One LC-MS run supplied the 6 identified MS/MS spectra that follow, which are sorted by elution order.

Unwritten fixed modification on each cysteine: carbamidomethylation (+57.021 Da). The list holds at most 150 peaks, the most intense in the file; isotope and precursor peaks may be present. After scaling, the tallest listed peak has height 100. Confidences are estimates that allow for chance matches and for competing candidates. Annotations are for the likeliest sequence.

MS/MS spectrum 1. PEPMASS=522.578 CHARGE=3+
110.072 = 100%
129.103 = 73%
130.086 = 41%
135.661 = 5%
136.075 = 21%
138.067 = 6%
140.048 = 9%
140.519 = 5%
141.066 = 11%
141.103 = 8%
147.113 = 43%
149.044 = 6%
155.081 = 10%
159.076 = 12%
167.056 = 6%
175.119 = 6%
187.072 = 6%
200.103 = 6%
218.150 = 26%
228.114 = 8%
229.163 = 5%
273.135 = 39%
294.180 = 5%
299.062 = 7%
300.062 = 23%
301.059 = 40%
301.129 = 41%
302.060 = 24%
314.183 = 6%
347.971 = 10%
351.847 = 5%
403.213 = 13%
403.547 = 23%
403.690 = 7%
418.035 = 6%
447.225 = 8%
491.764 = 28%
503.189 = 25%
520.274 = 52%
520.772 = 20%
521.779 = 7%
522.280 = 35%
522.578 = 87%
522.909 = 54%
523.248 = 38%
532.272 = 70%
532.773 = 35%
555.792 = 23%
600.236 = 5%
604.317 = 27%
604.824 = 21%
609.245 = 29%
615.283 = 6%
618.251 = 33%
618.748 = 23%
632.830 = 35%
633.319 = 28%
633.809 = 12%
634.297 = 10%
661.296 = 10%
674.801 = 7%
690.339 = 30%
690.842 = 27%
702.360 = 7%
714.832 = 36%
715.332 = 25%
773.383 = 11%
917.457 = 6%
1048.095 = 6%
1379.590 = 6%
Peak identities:
mz,ion
110.072,Imm-H
129.103,y1-H2O
130.086,y1-NH3
136.075,Imm-Y
147.113,y1
159.076,EG-CO internal
187.072,EG internal
218.150,y2
273.135,a2
301.129,b2
503.189,b4
522.578,prec 3+
522.909,prec 3+ 13C
523.248,prec 3+ 13C2
532.272,y10 2+
532.773,y10 2+ 13C
609.245,b11-H2O 2+
618.251,b11 2+
618.748,b11 2+ 13C
714.832,y13 2+
715.332,y13 2+ 13C
Potential peptides:
* HYSDSREEGSSIAK, 0.90

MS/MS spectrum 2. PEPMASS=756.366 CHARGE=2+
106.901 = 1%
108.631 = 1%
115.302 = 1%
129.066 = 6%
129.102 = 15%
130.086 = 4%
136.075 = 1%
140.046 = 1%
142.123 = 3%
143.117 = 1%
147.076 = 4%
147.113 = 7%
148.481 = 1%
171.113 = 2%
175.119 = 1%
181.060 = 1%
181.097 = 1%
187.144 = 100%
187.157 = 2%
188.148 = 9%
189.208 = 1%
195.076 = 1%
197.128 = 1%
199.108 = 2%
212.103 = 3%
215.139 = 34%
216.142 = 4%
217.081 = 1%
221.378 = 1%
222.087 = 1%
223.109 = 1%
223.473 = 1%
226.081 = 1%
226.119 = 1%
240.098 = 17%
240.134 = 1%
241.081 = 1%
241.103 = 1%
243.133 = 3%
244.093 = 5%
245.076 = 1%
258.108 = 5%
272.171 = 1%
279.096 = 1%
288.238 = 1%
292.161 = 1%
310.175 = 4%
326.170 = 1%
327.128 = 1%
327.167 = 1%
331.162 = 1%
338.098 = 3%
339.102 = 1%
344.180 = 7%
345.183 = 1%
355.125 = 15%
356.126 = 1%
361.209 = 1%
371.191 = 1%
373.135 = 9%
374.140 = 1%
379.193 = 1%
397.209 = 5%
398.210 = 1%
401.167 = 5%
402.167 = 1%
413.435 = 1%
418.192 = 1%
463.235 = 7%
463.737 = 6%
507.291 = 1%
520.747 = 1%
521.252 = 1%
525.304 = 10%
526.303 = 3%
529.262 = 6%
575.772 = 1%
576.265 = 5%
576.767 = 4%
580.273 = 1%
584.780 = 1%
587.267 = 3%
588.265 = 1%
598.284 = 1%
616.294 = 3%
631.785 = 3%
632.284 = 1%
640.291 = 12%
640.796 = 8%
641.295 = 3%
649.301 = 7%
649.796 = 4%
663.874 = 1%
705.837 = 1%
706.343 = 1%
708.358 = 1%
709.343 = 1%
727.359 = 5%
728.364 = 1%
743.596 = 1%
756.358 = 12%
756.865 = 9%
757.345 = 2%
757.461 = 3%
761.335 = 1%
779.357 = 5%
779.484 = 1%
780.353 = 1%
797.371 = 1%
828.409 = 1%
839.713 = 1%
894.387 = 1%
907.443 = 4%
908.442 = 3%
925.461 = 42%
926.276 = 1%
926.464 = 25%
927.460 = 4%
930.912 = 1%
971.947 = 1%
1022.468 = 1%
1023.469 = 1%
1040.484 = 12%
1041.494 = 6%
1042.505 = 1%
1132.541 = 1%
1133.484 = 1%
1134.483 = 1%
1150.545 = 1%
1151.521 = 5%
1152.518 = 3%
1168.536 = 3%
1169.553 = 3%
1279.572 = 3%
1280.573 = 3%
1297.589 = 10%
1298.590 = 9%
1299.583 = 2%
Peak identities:
mz,ion
129.102,y1-H2O
130.086,y1-NH3
136.075,Imm-Y
147.113,y1
171.113,PT-CO internal
181.097,PT-H2O internal
187.144,a2
188.148,a2 13C
197.128,b2-H2O
199.108,PT internal
215.139,b2
216.142,b2 13C
240.098,EQ-H2O internal
241.103,EQ-H2O internal 13C
243.133,IE internal
244.093,QD internal
258.108,EQ internal
310.175,y2
326.170,b3-H2O
331.162,SDK internal
344.180,b3
345.183,b3 13C
355.125,EQD-H2O internal
356.126,EQD-H2O internal 13C
371.191,IEQ internal
373.135,EQD internal
374.140,EQD internal 13C
379.193,y3-H2O
397.209,y3
398.210,y3 13C
401.167,DPTS internal
402.167,DPTS internal 13C
418.192,SDKS internal
463.235,y8 2+
463.737,y8 2+ 13C
507.291,y4-H2O
520.747,y9 2+
521.252,y9 2+ 13C
525.304,y4
526.303,y4 13C
529.262,PTSDK internal
575.772,y10-H2O 2+
576.265,y10-NH3 2+
576.767,y10-NH3 2+ 13C
584.780,y10 2+
587.267,b5
588.265,b5 13C
616.294,PTSDKS internal
640.291,y11-H2O 2+
640.796,y11-H2O 2+ 13C
641.295,y11-H2O 2+ 13C2
649.301,y11 2+
705.837,y12 2+
706.343,y12 2+ 13C
709.343,y6-H2O
727.359,y6
728.364,y6 13C
828.409,y7
907.443,y8-H2O
908.442,y8-H2O 13C
925.461,y8
926.464,y8 13C
927.460,y8 13C2
1022.468,y9-H2O
1023.469,y9-H2O 13C
1040.484,y9
1041.494,y9 13C
1042.505,y9 13C2
1150.545,y10-H2O
1151.521,y10-NH3
1152.518,y10-NH3 13C
1168.536,y10
1279.572,y11-H2O
1280.573,y11-H2O 13C
1297.589,y11
1298.590,y11 13C
1299.583,y11 13C2
Potential peptides:
* TIEQDPTSDKSYK, 0.99

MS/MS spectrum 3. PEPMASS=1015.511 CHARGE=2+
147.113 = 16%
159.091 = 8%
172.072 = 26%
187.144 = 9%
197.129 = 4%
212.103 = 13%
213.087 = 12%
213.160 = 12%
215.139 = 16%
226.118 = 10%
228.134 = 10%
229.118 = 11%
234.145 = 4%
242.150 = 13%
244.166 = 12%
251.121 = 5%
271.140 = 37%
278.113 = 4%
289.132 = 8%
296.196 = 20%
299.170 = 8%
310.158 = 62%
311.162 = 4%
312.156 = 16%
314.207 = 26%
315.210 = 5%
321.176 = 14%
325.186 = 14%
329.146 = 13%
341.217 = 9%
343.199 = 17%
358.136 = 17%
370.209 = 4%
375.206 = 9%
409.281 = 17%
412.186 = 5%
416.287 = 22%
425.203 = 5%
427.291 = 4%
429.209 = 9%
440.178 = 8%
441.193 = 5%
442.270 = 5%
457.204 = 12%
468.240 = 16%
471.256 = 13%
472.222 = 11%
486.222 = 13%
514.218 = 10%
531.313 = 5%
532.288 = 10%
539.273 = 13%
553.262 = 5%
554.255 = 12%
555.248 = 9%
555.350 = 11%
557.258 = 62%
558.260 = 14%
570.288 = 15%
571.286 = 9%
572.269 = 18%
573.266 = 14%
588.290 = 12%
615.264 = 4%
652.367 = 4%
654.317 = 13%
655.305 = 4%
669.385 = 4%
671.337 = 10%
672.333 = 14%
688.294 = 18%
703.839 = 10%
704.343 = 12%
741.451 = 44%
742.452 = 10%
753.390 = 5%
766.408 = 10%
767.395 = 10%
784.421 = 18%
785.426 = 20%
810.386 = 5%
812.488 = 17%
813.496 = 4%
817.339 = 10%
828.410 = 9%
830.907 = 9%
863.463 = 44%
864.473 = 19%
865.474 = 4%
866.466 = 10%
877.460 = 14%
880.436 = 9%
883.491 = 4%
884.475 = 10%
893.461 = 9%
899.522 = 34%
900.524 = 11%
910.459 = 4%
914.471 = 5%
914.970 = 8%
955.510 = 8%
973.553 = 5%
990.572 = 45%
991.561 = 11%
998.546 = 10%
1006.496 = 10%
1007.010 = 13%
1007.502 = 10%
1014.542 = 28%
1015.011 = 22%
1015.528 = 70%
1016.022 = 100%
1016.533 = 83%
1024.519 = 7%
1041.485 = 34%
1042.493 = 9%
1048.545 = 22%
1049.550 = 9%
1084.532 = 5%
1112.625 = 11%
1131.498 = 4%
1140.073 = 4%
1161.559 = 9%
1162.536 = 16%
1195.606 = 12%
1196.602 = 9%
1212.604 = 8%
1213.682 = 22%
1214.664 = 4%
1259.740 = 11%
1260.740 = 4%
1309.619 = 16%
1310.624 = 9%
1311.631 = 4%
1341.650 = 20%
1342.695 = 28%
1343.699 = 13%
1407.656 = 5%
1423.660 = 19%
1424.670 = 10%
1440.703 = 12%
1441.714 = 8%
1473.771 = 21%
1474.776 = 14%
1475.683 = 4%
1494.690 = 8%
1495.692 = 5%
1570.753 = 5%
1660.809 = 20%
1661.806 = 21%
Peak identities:
mz,ion
147.113,y1
172.072,b2
244.166,y2
271.140,b3
370.209,b4
532.288,y4
671.337,y10 2+
672.333,b7-NH3
830.907,y13 2+
880.436,y14 2+
955.510,y7
1006.496,prec-H2O 2+
1007.010,prec-NH3 2+
1212.604,y9
1341.650,y10
1440.703,y11
1441.714,y11 13C
1660.809,y13
1661.806,y13 13C
Potential peptides:
* GNVVGYVEQEFYICKPK, 0.99

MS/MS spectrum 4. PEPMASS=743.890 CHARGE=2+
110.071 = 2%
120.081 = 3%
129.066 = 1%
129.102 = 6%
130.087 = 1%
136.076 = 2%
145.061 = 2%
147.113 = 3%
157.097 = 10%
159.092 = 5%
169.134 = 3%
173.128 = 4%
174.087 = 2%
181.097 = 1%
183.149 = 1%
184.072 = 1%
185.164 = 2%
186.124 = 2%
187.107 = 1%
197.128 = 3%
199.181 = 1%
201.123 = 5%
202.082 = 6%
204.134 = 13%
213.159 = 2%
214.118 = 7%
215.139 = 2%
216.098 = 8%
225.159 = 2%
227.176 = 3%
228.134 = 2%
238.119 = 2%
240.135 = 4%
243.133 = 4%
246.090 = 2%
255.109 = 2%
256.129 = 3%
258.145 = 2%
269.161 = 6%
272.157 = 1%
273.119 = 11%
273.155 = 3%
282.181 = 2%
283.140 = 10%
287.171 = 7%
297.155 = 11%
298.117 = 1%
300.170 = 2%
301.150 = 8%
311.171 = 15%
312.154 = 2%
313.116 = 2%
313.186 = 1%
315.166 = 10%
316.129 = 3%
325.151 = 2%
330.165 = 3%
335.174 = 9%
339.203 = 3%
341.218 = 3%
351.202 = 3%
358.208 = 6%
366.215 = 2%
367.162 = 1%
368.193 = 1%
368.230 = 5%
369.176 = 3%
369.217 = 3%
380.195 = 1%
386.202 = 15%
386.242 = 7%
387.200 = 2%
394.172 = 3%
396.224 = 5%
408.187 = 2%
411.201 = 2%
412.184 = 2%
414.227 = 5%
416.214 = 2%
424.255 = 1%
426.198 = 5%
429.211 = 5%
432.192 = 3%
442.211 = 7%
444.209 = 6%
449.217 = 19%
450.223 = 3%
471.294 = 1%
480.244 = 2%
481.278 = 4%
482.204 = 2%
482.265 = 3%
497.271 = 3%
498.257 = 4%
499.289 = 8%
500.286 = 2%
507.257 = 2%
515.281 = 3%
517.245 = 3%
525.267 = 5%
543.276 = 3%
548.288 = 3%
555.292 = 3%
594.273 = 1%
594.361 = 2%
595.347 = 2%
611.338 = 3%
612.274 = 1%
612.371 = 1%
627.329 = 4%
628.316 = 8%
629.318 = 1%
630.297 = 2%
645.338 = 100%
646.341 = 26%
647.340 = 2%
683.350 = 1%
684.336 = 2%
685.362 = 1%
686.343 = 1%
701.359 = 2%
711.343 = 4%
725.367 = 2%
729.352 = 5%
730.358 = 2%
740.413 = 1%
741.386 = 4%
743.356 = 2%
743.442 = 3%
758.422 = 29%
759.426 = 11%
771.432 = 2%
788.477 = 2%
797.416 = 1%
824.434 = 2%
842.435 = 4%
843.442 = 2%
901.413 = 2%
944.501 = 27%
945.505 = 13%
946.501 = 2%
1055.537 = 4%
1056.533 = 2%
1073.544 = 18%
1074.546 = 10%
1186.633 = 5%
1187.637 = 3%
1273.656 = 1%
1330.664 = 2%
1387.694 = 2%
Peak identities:
mz,ion
129.102,a2
130.087,y1-NH3
145.061,GS internal
147.113,y1
157.097,b2
159.092,Imm-W
169.134,PV-CO internal
173.128,SL-CO internal
184.072,GGS-H2O internal
186.124,a3
187.107,y2-NH3
197.128,PV internal
201.123,SL internal
202.082,GGS internal
204.134,y2
214.118,b3
215.139,LE-CO internal
240.135,GSL-H2O internal
243.133,LE internal
246.090,NM internal
258.145,GSL internal
273.155,a4
283.140,b4-H2O
298.117,EW-H2O internal
300.170,WL internal
301.150,b4
311.171,PVN internal
312.154,SLE-H2O internal
315.166,GGSL internal
316.129,EW internal
330.165,SLE internal
335.174,y3
396.224,b5-H2O
411.201,LEW-H2O internal
424.255,LPVN internal
429.211,LEW internal
432.192,y4-NH3
442.211,PVNM internal
449.217,y4
450.223,y4 13C
515.281,a6
525.267,b6-H2O
543.276,b6
548.288,y5
628.316,y6-NH3
629.318,y6-NH3 13C
645.338,y6
646.341,y6 13C
647.340,y6 13C2
701.359,a7
711.343,b7-H2O
729.352,b7
730.358,b7 13C
758.422,y7
759.426,y7 13C
824.434,b8-H2O
842.435,b8
843.442,b8 13C
944.501,y8
945.505,y8 13C
946.501,y8 13C2
1055.537,y9-H2O
1056.533,y9-H2O 13C
1073.544,y9
1074.546,y9 13C
1186.633,y10
1187.637,y10 13C
1273.656,y11
1387.694,y13
Potential peptides:
* VGGSLEWLPVNMGK, 0.99

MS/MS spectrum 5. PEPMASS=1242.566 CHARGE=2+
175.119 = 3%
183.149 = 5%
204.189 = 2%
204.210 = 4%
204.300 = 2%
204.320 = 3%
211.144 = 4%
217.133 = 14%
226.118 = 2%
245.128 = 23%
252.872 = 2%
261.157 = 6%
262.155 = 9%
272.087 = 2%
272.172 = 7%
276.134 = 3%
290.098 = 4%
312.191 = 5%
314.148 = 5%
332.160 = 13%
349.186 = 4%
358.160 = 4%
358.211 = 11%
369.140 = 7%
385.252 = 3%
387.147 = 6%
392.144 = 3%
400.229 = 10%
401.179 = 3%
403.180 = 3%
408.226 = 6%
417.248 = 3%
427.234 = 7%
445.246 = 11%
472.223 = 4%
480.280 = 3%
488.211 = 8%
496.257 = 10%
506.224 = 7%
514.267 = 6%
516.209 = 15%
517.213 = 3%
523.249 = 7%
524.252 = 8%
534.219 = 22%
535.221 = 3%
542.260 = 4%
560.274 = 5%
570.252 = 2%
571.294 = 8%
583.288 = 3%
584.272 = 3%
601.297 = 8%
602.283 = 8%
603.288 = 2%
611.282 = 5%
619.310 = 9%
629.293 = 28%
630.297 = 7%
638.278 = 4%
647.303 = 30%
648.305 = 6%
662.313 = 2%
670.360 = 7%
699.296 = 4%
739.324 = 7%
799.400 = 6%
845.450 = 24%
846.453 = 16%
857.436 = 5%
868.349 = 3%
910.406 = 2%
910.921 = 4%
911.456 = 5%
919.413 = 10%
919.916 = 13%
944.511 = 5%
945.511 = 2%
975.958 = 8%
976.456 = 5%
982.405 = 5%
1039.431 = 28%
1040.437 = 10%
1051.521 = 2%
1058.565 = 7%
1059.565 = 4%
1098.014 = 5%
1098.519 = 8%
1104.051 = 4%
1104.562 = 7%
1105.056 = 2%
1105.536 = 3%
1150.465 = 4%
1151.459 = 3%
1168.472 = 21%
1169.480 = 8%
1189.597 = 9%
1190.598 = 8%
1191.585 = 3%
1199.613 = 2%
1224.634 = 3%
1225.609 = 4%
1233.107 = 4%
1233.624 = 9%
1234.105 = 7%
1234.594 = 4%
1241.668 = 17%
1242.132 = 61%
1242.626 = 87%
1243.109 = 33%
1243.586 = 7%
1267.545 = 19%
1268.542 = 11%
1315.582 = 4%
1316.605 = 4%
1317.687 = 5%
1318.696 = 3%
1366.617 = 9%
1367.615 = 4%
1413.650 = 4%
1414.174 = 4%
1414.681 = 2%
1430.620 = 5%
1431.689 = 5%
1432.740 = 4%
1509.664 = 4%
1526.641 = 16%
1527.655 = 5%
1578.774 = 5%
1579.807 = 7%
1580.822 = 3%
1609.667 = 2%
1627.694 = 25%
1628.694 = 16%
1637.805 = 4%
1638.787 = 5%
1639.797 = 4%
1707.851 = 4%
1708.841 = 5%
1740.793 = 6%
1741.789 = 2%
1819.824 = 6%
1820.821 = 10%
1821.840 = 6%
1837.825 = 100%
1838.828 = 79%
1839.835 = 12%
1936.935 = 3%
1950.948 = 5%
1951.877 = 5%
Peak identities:
mz,ion
183.149,LP-CO internal
211.144,LP internal
217.133,PF-CO internal
245.128,PF internal
261.157,y2
272.087,b3-H2O
290.098,b3
312.191,PIT internal
314.148,SPF-H2O internal
332.160,SPF internal
358.211,PFL internal
369.140,b4-H2O
387.147,b4
408.226,y3
445.246,SPFL internal
472.223,PITC internal
506.224,y4-NH3
516.209,b5-H2O
517.213,b5-H2O 13C
523.249,y4
534.219,b5
535.221,b5 13C
571.294,PITCV internal
619.310,a6
629.293,b6-H2O
630.297,b6-H2O 13C
638.278,y5
647.303,b6
648.305,b6 13C
670.360,PITCVV internal
739.324,y6
857.436,b8
910.406,y16-H2O 2+
919.413,y16 2+
919.916,y16 2+ 13C
975.958,y17 2+
976.456,y17 2+ 13C
982.405,y8
1039.431,y9
1040.437,y9 13C
1098.014,y19 2+
1098.519,y19 2+ 13C
1150.465,y10-H2O
1151.459,y10-H2O 13C
1168.472,y10
1169.480,y10 13C
1267.545,y11
1268.542,y11 13C
1366.617,y12
1367.615,y12 13C
1526.641,y13
1527.655,y13 13C
1609.667,y14-H2O
1627.694,y14
1628.694,y14 13C
1740.793,y15
1741.789,y15 13C
1819.824,y16-H2O
1820.821,y16-NH3
1837.825,y16
1838.828,y16 13C
1839.835,y16 13C2
Potential peptides:
* SDSPFLPITCVVEGNETDDFNK, 0.99

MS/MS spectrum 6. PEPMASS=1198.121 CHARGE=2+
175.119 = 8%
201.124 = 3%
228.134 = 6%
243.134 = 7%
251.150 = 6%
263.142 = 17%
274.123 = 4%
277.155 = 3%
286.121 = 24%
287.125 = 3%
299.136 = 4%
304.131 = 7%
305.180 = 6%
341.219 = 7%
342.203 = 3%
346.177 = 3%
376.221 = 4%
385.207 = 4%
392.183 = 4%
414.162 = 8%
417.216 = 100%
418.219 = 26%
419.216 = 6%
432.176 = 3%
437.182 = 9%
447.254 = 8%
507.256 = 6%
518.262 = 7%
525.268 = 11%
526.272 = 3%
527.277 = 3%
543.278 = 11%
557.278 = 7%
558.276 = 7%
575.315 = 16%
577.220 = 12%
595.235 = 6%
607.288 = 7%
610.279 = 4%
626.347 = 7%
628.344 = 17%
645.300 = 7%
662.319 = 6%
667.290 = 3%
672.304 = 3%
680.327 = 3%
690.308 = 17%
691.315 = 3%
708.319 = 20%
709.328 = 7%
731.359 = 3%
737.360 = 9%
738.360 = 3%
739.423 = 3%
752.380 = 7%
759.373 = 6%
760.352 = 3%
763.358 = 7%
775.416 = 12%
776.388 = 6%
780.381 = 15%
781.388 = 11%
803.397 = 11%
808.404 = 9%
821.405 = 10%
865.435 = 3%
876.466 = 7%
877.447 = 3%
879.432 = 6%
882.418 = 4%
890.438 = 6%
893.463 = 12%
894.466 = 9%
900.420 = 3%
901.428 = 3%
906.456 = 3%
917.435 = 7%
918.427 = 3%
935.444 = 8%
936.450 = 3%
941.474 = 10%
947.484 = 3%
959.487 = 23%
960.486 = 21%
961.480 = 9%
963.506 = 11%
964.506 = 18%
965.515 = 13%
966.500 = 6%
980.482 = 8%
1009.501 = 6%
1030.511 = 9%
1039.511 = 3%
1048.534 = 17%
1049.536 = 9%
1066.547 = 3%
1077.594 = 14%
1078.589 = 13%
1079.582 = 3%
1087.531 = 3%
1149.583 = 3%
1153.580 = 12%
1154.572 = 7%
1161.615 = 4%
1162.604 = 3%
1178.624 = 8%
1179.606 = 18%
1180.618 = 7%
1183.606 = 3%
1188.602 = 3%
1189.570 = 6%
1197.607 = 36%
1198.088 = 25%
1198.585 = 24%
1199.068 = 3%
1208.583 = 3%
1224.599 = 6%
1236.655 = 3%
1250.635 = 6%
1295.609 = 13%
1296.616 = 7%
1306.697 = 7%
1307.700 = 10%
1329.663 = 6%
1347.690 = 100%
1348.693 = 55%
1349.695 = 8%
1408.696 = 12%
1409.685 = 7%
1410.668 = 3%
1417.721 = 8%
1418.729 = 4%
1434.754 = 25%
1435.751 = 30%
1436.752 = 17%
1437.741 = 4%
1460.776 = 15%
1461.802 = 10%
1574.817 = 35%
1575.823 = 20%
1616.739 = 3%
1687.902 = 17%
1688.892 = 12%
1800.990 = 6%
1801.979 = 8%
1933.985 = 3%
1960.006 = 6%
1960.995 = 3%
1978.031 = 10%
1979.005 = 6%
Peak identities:
mz,ion
305.180,y3
341.219,LIN internal
376.221,y4
414.162,b5-H2O
432.176,b5
447.254,y5
575.315,y6
577.220,b6-H2O
595.235,b6
680.327,a7
690.308,b7-H2O
691.315,b7-H2O 13C
708.319,b7
709.328,b7 13C
803.397,b8-H2O
821.405,b8
876.466,y9
917.435,b9-H2O
918.427,b9-NH3
935.444,b9
936.450,b9 13C
963.506,y10
1030.511,b10-H2O
1048.534,b10
1049.536,b10 13C
1149.583,y11
1250.635,y12
1329.663,y13-H2O
1347.690,y13
1348.693,y13 13C
1349.695,y13 13C2
1460.776,y14
1574.817,y15
1575.823,y15 13C
1687.902,y16
1688.892,y16 13C
1800.990,y17
1801.979,y17 13C
Potential peptides:
* DSAGTYLINLPTWSTTVQAAGTK, 0.90

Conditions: The sample is from Nematostella vectensis. The study compares proteomes, especially toxin abundances, across life stages of the sea anemone Nematostella vectensis. Unfertilized eggs (4 replicates) were re-run separately from other stages to avoid carry-over of abundant adult toxins, and one adult female sample was re-run for comparability with the earlier dataset. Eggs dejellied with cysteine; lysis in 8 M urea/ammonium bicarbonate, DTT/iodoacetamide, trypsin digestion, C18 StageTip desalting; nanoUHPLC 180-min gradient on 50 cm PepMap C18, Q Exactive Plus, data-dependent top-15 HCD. Cleaved with trypsin. MS2 fragmentation method: HCD.